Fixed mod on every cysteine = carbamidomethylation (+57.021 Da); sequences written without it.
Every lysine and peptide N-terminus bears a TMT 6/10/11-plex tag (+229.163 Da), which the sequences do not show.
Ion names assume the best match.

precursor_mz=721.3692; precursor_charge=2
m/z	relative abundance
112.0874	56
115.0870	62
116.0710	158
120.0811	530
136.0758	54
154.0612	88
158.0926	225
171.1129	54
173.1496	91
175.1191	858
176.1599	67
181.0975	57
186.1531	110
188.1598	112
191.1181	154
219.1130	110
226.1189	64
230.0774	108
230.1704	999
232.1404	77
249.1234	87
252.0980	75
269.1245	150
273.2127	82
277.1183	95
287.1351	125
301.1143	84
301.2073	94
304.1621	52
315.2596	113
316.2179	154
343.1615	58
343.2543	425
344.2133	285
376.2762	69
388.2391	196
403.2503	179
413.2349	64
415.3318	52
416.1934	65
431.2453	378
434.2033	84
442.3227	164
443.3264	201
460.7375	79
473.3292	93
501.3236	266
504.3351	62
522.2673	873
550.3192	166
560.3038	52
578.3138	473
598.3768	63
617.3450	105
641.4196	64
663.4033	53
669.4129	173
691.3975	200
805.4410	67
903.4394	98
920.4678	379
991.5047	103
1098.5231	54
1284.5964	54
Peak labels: 175.1191 -> y1 +R | 304.1621 -> y2 +E | 522.2673 -> y4 +AF | 1098.5231 -> y9 | 344.2133 -> b1 +N | 431.2453 -> b2 +S | 578.3138 -> b3 +F | 691.3975 -> b4 +I | 805.4410 -> b5 +N | 920.4678 -> b6 +D | 991.5047 -> b7 +A | 158.0926 -> y1-NH3 | 287.1351 -> y2-NH3 | 434.2033 -> y3-NH3 | 413.2349 -> b2-H2O | 560.3038 -> b3-H2O | 903.4394 -> b6-NH3 | 316.2179 -> a1 | 403.2503 -> a2 | 550.3192 -> a3 | 663.4033 -> a4 | 191.1181 -> AF-CO internal | 219.1130 -> AF internal | 230.0774 -> ND internal | 249.1234 -> FE-CO internal | 277.1183 -> FE internal | 301.1143 -> NDA internal | 343.1615 -> IND internal | 112.0874 -> R-NH3 immonium | 120.0811 -> F immonium | 230.1704 -> intact tag
Sequences that fit:
  NSFINDAFER - 99%
Modifications: only the fixed ones | Elemental formula: C61[13C]4H97N16[15N]O20 | Calculated monoisotopic mass: 1440.7200 Da | Bonds covered: 9 of 9 | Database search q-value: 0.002 | Residues the ladder does not order: none

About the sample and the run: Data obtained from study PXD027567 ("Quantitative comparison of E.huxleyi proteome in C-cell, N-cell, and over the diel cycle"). Sample species: Emiliania huxleyi. Proteins were proteolysed with trypsin. The instrument in this experiment was Q Exactive HF; ions were fragmented by HCD.